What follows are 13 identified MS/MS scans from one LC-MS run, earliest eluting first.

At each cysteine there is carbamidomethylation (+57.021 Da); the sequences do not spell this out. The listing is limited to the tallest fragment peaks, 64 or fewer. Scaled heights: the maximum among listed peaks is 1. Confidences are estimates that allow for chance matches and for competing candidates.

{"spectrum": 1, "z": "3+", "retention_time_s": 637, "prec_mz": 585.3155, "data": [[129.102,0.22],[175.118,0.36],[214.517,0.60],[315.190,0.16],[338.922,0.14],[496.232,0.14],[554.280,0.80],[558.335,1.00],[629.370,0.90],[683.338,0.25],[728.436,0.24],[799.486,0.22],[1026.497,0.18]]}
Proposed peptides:
- KRPADDQGSAVAPSAKR	fairly high, 90%
Chemical formula: C72H124N26O25; Theoretical neutral mass: 1752.9231 Da; Taxon: Dreissena polymorpha
Assignments:
| m/z | ion |
|---|---|
| 558.34 | y5 |
| 629.37 | y6 |
| 554.28 | b11-H2O++ |
| 175.12 | y1 |
| 683.34 | b6 |
| 728.44 | y7 |
| 799.49 | y8 |
| 1026.50 | b10 |
| 315.19 | y6++ |

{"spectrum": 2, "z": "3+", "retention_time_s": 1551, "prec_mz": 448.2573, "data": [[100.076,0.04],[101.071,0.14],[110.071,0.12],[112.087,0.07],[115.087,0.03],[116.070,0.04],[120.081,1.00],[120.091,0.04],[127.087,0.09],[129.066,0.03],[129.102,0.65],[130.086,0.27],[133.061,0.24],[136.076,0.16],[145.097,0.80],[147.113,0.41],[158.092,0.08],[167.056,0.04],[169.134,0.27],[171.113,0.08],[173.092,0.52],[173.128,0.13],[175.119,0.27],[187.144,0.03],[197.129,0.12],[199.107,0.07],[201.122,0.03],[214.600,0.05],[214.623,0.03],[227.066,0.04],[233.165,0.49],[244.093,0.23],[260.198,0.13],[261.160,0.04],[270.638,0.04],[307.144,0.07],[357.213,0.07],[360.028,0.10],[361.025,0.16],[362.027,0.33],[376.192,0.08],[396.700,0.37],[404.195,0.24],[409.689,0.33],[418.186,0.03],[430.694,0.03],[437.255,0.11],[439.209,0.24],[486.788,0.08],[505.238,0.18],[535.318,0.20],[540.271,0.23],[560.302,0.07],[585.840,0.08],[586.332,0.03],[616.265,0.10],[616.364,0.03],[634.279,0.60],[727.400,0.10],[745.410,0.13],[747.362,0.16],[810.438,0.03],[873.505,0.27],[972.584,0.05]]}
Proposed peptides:
- TATPVKEQEVIK	high, 99%
Chemical formula: C59H103N15O20; Theoretical neutral mass: 1341.7504 Da; Taxon: Dreissena polymorpha
Assignments:
| m/z | ion |
|---|---|
| 145.10 | a2 |
| 129.10 | y1-H2O |
| 173.09 | b2 |
| 147.11 | y1 |
| 873.51 | y7 |
| 130.09 | y1-NH3 |
| 535.32 | y9++ |
| 101.07 | imm Q |
| 745.41 | y6 |
| 260.20 | y2 |
| 437.26 | y7++ |
| 727.40 | b7 |
| 486.79 | y8++ |
| 585.84 | y10++ |
| 357.21 | y9+++ |
| 972.58 | y8 |
| 616.36 | y5 |

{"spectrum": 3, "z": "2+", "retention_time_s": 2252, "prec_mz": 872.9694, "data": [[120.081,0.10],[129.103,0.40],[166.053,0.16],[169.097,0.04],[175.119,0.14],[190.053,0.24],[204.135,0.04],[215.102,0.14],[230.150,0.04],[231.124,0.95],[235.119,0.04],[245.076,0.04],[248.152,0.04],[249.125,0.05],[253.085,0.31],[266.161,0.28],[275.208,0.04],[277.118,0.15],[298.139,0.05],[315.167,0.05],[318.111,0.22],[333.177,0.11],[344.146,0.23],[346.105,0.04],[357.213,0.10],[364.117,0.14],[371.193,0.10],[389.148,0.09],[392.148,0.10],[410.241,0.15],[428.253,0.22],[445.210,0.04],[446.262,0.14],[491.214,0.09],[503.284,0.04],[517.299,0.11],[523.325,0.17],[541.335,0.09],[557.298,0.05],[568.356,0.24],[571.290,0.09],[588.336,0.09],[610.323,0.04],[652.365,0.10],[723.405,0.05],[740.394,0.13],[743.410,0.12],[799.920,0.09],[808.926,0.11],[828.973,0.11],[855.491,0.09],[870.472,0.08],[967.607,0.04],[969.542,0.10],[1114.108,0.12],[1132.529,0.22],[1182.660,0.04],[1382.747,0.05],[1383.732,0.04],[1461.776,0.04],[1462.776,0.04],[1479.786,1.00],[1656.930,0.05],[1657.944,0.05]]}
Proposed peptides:
- KHPAENVVFAEFTKK	high, 99%
Chemical formula: C81H125N21O22; Theoretical neutral mass: 1743.9308 Da; Taxon: Dreissena polymorpha
Assignments:
| m/z | ion |
|---|---|
| 1479.79 | y13 |
| 129.10 | y1-H2O |
| 266.16 | b2 |
| 523.33 | y4 |
| 740.39 | y13++ |
| 808.93 | y14++ |
| 969.54 | y8 |
| 120.08 | imm F |
| 652.37 | y5 |
| 799.92 | b14++ |
| 870.47 | y7 |
| 298.14 | int. PAE |
| 723.41 | y6 |
| 610.32 | int. PAENVV |
| 1182.66 | y10 |
| 248.15 | b2-H2O |
| 1462.78 | y13-H2O iso1 |
| 275.21 | y2 |
| 1461.78 | y13-H2O |

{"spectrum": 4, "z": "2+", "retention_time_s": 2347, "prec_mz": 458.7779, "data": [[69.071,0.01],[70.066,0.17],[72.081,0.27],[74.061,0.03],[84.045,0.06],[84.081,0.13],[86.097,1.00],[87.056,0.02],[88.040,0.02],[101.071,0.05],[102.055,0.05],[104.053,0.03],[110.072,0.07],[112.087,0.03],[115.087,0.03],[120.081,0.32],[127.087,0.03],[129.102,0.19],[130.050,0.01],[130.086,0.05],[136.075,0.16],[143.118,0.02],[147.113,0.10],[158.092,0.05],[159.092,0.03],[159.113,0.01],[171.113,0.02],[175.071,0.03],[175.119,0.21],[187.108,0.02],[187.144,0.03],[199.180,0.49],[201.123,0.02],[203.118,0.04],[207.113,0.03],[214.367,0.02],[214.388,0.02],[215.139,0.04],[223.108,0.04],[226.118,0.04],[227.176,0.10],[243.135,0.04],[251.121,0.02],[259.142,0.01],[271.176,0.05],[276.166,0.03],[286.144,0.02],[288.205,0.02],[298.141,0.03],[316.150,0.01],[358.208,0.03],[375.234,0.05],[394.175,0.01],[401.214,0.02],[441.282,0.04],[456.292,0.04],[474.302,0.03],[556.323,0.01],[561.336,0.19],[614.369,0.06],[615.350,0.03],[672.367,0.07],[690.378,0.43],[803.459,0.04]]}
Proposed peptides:
- LIESVVTR	high, 99%
Chemical formula: C40H73N11O13; Theoretical neutral mass: 915.5389 Da; Taxon: Dreissena polymorpha
Assignments:
| m/z | ion |
|---|---|
| 86.10 | imm L/I |
| 199.18 | a2 |
| 690.38 | y6 |
| 72.08 | imm V |
| 175.12 | y1 |
| 561.34 | y5 |
| 227.18 | b2 |
| 672.37 | y6-H2O |
| 84.05 | imm E-H2O |
| 375.23 | y3 |
| 158.09 | y1-NH3 |
| 102.06 | imm E |
| 215.14 | int. IE-CO |
| 243.14 | int. IE |
| 803.46 | y7 |
| 456.29 | y4-H2O |
| 276.17 | y2 |
| 298.14 | int. ESV-H2O |
| 474.30 | y4 |
| 74.06 | imm T |
| 358.21 | y3-NH3 |
| 112.09 | imm R-NH3 |
| 201.12 | int. VT |
| 187.11 | int. SV |
| 259.14 | y2-NH3 |
| 159.11 | int. SV-CO |
| 316.15 | int. ESV |

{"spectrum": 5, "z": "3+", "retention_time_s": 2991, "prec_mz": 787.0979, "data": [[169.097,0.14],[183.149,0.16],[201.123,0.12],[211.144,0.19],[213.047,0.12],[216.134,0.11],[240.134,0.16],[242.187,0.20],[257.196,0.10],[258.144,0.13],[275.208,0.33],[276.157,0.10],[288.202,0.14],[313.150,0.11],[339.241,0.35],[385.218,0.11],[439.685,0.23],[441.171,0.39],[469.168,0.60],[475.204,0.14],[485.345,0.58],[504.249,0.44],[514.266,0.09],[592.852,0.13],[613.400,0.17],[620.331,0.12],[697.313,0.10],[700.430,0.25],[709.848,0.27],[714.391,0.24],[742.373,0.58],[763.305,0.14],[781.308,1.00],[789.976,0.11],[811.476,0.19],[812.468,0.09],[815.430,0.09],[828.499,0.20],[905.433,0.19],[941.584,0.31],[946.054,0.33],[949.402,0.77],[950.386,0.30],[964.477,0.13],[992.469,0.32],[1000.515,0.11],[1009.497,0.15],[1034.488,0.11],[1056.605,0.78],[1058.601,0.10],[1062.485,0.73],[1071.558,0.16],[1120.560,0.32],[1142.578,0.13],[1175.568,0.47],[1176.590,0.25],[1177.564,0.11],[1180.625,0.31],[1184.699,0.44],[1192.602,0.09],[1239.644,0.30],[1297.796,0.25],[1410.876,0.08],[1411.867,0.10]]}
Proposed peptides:
- [Acetyl]-SSDHPTNPALLKDIQSGAPLKK	fairly high, 90%
Chemical formula: C103H171N29O34; Theoretical neutral mass: 2358.2543 Da; Taxon: Dreissena polymorpha
Assignments:
| m/z | ion |
|---|---|
| 781.31 | b7 |
| 1056.61 | y10 |
| 949.40 | b9 |
| 1062.49 | b10 |
| 469.17 | b4 |
| 485.35 | y4 |
| 1175.57 | b11 |
| 1184.70 | y11 |
| 441.17 | a4 |
| 339.24 | int. PLK |
| 946.05 | y18++ |
| 275.21 | y2 |
| 941.58 | y9 |
| 709.85 | b13++ |
| 1297.80 | y12 |
| 700.43 | y7 |
| 439.69 | b8++ |
| 828.50 | y8 |
| 242.19 | int. LK |
| 211.14 | int. PL |
| 613.40 | y6 |
| 183.15 | int. PL-CO |
| 763.31 | b7-H2O |
| 169.10 | int. PA |
| 475.20 | b9++ |
| 592.85 | y11++ |
| 313.15 | int. PTN |
| 1034.49 | a10 |
| 789.98 | y15++ |
| 257.20 | y2-H2O |
| 1410.88 | y13 |
Looks chimeric with: RLDEIDYSKPAAGQTPLPMEK (3+, m/z 787.07): y2 276.16, b3 385.22, y4 504.25, b6 742.37, y7 815.43, b7 905.43, b8 992.47, y9 1000.52, b9 1120.56, y12 1239.64

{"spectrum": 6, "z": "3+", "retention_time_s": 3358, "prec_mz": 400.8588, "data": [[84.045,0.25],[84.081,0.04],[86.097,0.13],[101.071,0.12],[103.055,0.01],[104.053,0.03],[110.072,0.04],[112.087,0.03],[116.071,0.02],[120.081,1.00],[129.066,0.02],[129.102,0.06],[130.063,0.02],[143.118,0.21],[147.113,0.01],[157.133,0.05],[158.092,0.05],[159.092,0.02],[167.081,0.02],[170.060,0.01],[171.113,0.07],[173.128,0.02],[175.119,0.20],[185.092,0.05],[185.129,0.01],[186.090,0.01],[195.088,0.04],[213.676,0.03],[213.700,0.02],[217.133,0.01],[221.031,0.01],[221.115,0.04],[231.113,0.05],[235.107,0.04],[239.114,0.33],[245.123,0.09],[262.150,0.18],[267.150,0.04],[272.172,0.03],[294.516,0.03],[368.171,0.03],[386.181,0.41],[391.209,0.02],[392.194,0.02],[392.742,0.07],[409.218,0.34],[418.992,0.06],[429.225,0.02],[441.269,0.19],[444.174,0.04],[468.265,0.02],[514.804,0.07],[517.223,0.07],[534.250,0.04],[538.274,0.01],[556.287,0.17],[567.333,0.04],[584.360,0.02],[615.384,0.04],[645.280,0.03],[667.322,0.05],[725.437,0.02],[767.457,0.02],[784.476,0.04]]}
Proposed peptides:
- THFMQFFSR	high, 99%
Chemical formula: C56H77N15O13S; Theoretical neutral mass: 1199.5546 Da; Taxon: Dreissena polymorpha
Assignments:
| m/z | ion |
|---|---|
| 120.08 | imm F |
| 386.18 | b3 |
| 409.22 | y3 |
| 239.11 | b2 |
| 84.05 | imm Q-NH3 |
| 175.12 | y1 |
| 262.15 | y2 |
| 556.29 | y4 |
| 101.07 | imm Q |
| 245.12 | y2-NH3 |
| 517.22 | b4 |
| 158.09 | y1-NH3 |
| 667.32 | y5-NH3 |
| 110.07 | imm H |
| 235.11 | int. FS |
| 112.09 | imm R-NH3 |
| 368.17 | b3-H2O |
| 645.28 | b5 |
| 104.05 | imm M |
| 391.21 | y3-H2O |
| 392.19 | y3-NH3 |
| 538.27 | y4-H2O |

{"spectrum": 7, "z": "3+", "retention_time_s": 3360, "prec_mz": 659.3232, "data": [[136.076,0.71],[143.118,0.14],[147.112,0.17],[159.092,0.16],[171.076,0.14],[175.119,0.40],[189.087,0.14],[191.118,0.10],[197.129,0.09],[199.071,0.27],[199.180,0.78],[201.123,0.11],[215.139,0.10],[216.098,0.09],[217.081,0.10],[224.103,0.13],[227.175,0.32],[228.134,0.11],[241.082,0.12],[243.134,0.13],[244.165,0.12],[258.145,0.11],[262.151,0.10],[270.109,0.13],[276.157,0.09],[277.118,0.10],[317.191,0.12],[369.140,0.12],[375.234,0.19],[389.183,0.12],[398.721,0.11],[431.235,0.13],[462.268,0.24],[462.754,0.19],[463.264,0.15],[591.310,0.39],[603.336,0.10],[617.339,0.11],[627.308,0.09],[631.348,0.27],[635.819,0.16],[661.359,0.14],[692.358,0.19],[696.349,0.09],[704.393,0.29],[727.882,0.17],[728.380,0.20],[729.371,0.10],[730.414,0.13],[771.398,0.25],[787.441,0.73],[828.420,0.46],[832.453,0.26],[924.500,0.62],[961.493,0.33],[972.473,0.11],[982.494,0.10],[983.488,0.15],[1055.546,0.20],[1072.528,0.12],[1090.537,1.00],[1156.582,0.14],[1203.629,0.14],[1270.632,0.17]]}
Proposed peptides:
- ESAFSAINTMHGVTVAGQR	fairly high, 90%
Chemical formula: C83H134N26O28S; Theoretical neutral mass: 1974.9582 Da; Taxon: Dreissena polymorpha
Assignments:
| m/z | ion |
|---|---|
| 787.44 | y8 |
| 924.50 | y9 |
| 175.12 | y1 |
| 631.35 | y6 |
| 199.07 | b2-H2O |
| 771.40 | y15++ |
| 1055.55 | y10 |
| 728.38 | y14++ iso1 |
| 692.36 | y13++ |
| 462.75 | y9++ |
| 727.88 | y14++ |
| 1270.63 | y12 |
| 635.82 | y12++ |
| 189.09 | a2 |
| 1156.58 | y11 |
| 730.41 | y7 |
| 270.11 | b3-H2O |
| 431.24 | y4 |
| 228.13 | int. VAG |
| 258.15 | int. GVT |
| 217.08 | b2 |
| 627.31 | y12-NH3++ |

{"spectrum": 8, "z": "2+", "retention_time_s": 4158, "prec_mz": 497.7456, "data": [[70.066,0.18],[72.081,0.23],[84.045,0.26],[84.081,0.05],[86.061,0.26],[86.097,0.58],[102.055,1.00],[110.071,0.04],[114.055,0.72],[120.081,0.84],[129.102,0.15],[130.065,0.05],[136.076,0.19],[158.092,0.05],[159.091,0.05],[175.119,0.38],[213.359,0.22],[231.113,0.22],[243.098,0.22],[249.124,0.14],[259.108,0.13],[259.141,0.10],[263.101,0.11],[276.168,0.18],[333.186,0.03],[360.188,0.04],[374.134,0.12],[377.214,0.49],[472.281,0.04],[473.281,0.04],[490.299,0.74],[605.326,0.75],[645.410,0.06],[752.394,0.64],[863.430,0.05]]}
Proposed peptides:
- [Acetyl]-AEFDLTTR	high, 99%
Chemical formula: C43H67N11O16; Theoretical neutral mass: 993.4767 Da; Taxon: Dreissena polymorpha
Assignments:
| m/z | ion |
|---|---|
| 102.06 | imm E |
| 120.08 | imm F |
| 605.33 | y5 |
| 490.30 | y4 |
| 114.06 | b1 |
| 752.39 | y6 |
| 86.10 | imm L/I |
| 377.21 | y3 |
| 175.12 | y1 |
| 84.05 | imm E-H2O |
| 86.06 | a1 |
| 243.10 | b2 |
| 276.17 | y2 |
| 263.10 | int. FD |
| 259.14 | y2-NH3 |
| 158.09 | y1-NH3 |
| 863.43 | y7-H2O |
| 360.19 | y3-NH3 |

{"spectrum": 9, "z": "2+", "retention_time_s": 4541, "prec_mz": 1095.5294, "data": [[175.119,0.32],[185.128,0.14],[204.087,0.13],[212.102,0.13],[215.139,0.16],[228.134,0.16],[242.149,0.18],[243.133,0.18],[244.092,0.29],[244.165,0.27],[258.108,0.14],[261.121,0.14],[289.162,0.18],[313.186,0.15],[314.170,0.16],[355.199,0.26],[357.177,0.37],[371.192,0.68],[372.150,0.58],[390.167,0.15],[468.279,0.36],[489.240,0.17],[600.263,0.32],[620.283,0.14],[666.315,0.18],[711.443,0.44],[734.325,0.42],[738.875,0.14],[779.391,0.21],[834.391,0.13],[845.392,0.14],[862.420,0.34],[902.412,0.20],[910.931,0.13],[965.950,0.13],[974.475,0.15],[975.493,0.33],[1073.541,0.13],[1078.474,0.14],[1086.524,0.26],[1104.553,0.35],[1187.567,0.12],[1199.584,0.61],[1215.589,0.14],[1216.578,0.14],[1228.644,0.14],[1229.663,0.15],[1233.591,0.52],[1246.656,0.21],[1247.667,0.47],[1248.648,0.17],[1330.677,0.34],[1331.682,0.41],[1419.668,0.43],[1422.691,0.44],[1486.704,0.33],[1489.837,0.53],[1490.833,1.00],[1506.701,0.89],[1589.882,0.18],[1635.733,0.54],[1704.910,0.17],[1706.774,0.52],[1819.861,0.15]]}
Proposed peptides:
- LEQLAESWEELKNMAENR	high, 99%
Chemical formula: C93H148N26O33S; Theoretical neutral mass: 2189.0423 Da
Assignments:
| m/z | ion |
|---|---|
| 1506.70 | y12 |
| 371.19 | b3 |
| 1635.73 | y13 |
| 1233.59 | y10 |
| 1706.77 | y14 |
| 1419.67 | y11 |
| 734.33 | y6 |
| 1104.55 | y9 |
| 862.42 | y7 |
| 975.49 | y8 |
| 175.12 | y1 |
| 244.09 | int. EN |
| 242.15 | int. QL |
| 243.13 | b2 |
| 289.16 | y2 |
| 489.24 | y4 |
| 314.17 | int. LAE |
| 215.14 | a2 |
| 974.48 | y16++ |
| 1819.86 | y15 |
| 313.19 | int. QLA |
| 258.11 | int. EQ |
| 185.13 | int. LA |
| 620.28 | y5 |
| 1215.59 | y10-H2O |
| 845.39 | y7-NH3 |
| 965.95 | y16-NH3++ |

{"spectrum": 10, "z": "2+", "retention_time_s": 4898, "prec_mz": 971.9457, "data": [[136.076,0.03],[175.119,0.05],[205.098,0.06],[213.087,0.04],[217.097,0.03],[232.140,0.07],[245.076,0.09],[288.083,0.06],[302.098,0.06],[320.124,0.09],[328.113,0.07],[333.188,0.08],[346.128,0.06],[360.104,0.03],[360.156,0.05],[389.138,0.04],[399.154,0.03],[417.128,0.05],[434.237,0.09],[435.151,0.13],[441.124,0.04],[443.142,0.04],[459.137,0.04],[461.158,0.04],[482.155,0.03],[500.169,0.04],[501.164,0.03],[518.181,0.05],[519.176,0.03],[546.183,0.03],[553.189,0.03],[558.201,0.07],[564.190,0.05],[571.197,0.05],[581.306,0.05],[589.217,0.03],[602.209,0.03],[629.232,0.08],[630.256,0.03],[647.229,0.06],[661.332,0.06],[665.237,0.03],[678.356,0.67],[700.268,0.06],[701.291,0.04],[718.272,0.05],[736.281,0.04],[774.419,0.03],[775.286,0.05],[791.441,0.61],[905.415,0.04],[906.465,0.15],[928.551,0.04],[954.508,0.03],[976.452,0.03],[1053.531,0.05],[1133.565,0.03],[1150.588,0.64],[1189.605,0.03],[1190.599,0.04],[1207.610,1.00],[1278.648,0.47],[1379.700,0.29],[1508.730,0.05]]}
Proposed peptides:
- FGDDETAGPFDLPFTTGR	high, 99%
Chemical formula: C87H123N21O30; Theoretical neutral mass: 1941.8745 Da; Taxon: Dreissena polymorpha
Assignments:
| m/z | ion |
|---|---|
| 1207.61 | y11 |
| 678.36 | y6 |
| 1150.59 | y10 |
| 791.44 | y7 |
| 1278.65 | y12 |
| 1379.70 | y13 |
| 906.47 | y8 |
| 435.15 | b4 |
| 320.12 | b3 |
| 434.24 | y4 |
| 245.08 | int. DE |
| 333.19 | y3 |
| 232.14 | y2 |
| 647.23 | b6-H2O |
| 205.10 | b2 |
| 288.08 | int. GDD |
| 661.33 | y6-NH3 |
| 417.13 | int. GDDE |
| 360.16 | int. PFD |
| 775.29 | b8-H2O |
| 175.12 | y1 |
| 1508.73 | y14 |
| 581.31 | y5 |
| 718.27 | b7-H2O |
| 1053.53 | y9 |
| 564.19 | b5 |
| 1190.60 | y11-H2O iso1 |
| 736.28 | b7 |
| 546.18 | b5-H2O |
| 1189.61 | y11-H2O |
| 774.42 | y7-NH3 |
| 1133.57 | y10-NH3 |
| 665.24 | b6 |
| 360.10 | int. DDE |

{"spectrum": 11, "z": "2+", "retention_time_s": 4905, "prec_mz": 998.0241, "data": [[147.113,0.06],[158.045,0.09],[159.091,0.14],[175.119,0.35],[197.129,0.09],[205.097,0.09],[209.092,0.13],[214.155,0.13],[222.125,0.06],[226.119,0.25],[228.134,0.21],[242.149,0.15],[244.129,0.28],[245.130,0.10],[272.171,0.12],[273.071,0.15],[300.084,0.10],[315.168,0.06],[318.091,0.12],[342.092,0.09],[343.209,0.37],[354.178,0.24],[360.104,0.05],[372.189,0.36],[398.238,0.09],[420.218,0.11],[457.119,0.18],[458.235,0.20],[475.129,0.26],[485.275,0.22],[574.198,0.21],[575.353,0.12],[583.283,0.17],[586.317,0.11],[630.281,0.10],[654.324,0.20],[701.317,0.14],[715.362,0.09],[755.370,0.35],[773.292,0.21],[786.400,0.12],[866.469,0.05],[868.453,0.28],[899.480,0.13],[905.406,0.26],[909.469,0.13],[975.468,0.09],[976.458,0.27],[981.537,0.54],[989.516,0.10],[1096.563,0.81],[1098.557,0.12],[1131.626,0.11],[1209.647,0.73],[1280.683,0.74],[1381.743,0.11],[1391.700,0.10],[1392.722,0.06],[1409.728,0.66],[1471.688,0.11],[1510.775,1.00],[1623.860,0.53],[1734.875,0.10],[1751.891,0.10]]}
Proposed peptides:
- DKQLTEAIDLLTAYTGSR	high, 99%
Chemical formula: C86H143N23O31; Theoretical neutral mass: 1994.0320 Da; Taxon: Dreissena polymorpha
Assignments:
| m/z | ion |
|---|---|
| 1510.78 | y14 |
| 1096.56 | y10 |
| 1280.68 | y12 |
| 1209.65 | y11 |
| 1409.73 | y13 |
| 981.54 | y9 |
| 1623.86 | y15 |
| 372.19 | b3 |
| 755.37 | y7 |
| 175.12 | y1 |
| 244.13 | b2 |
| 868.45 | y8 |
| 226.12 | b2-H2O |
| 354.18 | b3-H2O |
| 485.28 | b4 |
| 654.32 | y6 |
| 583.28 | y5 |
| 242.15 | int. QL |
| 214.16 | int. QL-CO |
| 899.48 | b8 |
| 786.40 | b7 |
| 420.22 | y4 |
| 586.32 | b5 |
| 1734.88 | y16-NH3 |
| 989.52 | precursor-NH3++ |
| 715.36 | b6 |

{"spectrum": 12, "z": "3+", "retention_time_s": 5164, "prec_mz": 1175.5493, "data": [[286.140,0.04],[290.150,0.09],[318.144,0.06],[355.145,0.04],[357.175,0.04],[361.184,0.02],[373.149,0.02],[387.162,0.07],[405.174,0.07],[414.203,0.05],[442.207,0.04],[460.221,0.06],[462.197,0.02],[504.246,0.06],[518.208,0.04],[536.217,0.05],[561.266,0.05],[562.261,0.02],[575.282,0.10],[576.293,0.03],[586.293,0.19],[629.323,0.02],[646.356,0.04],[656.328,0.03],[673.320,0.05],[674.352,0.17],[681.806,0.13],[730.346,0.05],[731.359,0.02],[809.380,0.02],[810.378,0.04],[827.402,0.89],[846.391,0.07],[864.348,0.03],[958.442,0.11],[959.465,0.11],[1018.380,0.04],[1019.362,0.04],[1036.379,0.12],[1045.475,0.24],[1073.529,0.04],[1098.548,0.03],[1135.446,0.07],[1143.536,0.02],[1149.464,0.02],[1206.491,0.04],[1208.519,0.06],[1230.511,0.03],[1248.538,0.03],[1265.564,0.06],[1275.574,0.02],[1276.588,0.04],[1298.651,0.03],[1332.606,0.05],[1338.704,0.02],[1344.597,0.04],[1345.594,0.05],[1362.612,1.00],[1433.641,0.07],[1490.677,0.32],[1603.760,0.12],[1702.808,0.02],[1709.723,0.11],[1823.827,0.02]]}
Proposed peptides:
- LGDAFAVGDLNSDGFDDLVIGAPGYSMPGSPQEGR	high, 99%
Chemical formula: C153H230N40O54S; Theoretical neutral mass: 3523.6202 Da; Taxon: Dreissena polymorpha
Assignments:
| m/z | ion |
|---|---|
| 1362.61 | y13 |
| 827.40 | y8 |
| 1490.68 | y15 |
| 1045.48 | y10 |
| 586.29 | y5 |
| 674.35 | b7 |
| 681.81 | y13++ |
| 1603.76 | y16 |
| 1709.72 | b17 |
| 959.47 | b10 |
| 958.44 | y9 |
| 575.28 | b6 |
| 290.15 | int. AFA |
| 405.17 | int. DAFA |
| 846.39 | b9 |
| 1433.64 | y14 |
| 1265.56 | y12 |
| 1208.52 | y11 |
| 318.14 | int. PGY |
| 504.25 | b5 |
| 730.35 | y7 |
| 536.22 | int. PGYSM |
| 1345.59 | y13-NH3 |
| 1332.61 | b14 |
| 414.20 | y8++ |
| 673.32 | y6 |
| 286.14 | b3 |
| 810.38 | y8-NH3 |
| 1344.60 | y13-H2O |
| 1073.53 | b11 |
| 646.36 | a7 |
| 357.18 | b4 |
| 656.33 | b7-H2O |
| 1248.54 | y12-NH3 |
| 1702.81 | y17 |
| 731.36 | b8 |
| 361.18 | y3 |
| 1143.54 | b12-NH3 |
| 1275.57 | b13 |
| 809.38 | y8-H2O |

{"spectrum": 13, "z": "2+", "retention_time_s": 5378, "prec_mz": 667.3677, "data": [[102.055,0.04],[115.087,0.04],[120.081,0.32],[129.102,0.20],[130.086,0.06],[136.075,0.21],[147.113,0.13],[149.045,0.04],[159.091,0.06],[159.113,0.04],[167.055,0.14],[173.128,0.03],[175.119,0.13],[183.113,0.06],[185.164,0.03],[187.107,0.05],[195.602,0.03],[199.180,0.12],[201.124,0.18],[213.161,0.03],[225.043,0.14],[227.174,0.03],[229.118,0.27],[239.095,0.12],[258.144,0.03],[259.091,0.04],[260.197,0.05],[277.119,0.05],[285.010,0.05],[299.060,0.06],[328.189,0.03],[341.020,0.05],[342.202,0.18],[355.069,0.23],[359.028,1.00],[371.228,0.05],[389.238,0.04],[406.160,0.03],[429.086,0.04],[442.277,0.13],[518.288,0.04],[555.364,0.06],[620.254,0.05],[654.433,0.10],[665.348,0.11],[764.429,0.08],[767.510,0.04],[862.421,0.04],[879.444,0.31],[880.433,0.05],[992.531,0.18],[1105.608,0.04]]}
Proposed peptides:
- LDILDVFEEIK	high, 99%
Chemical formula: C62H100N12O20; Theoretical neutral mass: 1332.7177 Da
Assignments:
| m/z | ion |
|---|---|
| 120.08 | imm F |
| 879.44 | y7 |
| 229.12 | b2 |
| 129.10 | y1-H2O |
| 201.12 | a2 |
| 992.53 | y8 |
| 342.20 | b3 |
| 147.11 | y1 |
| 665.35 | y5 |
| 764.43 | y6 |
| 130.09 | y1-NH3 |
| 371.23 | y3-H2O |
| 260.20 | y2 |
| 1105.61 | y9 |
| 518.29 | y4 |
| 862.42 | y7-NH3 |
| 389.24 | y3 |
| 102.06 | imm E |
| 406.16 | int. FEE |
| 328.19 | int. LDV |

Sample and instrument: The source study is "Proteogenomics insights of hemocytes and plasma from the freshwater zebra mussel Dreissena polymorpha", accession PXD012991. Taxon: Dreissena polymorpha. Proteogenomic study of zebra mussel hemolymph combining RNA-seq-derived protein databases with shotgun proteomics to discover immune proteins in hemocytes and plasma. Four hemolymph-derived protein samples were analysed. The peptides result from digestion with trypsin. MS/MS acquired on Q Exactive.